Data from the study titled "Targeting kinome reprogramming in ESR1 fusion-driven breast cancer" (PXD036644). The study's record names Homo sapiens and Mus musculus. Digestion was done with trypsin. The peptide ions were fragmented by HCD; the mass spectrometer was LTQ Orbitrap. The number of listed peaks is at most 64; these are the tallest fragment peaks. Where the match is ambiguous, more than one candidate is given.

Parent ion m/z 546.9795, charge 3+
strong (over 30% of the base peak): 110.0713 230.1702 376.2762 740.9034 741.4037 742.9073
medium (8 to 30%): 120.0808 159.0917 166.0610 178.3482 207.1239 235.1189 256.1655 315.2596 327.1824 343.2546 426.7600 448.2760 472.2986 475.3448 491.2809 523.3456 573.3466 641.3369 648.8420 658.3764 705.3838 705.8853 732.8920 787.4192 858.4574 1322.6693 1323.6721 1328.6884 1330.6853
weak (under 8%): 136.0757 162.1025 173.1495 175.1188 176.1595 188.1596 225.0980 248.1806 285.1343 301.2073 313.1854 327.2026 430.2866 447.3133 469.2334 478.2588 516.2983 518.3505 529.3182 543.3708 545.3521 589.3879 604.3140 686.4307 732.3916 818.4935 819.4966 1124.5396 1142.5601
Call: no reliable match
Observed mass: 1637.917 Da